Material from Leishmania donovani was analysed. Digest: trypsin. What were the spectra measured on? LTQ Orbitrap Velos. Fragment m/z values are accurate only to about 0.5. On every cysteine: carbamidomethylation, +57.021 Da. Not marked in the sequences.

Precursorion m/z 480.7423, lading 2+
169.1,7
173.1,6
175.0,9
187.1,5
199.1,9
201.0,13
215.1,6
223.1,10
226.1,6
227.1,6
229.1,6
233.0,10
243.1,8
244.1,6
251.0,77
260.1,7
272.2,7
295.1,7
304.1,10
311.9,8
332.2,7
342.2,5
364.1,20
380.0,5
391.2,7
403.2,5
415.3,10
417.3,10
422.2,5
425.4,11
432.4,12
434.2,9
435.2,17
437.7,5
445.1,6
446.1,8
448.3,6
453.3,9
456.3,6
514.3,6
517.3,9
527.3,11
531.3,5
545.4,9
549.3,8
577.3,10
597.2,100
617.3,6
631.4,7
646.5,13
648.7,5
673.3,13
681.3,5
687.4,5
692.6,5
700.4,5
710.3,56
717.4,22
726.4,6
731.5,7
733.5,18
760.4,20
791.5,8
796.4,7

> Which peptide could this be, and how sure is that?
[+42.0106]-AHIYVCR, probability 95%

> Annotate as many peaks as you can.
{"y_1": 175.0, "a_2": 223.1, "b_2-H2O": 233.0, "b_2": 251.0, "b_3": 364.1, "y_3": 434.2, "b_4": 527.3, "y_4": 597.2, "y_5": 710.3}

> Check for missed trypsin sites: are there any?
Zero.

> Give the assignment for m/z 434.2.
Assignment for m/z 434.2: y_3, i.e. the last 3 residues (VCR), charge 1+.

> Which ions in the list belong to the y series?
y1, y3, y4 and y5.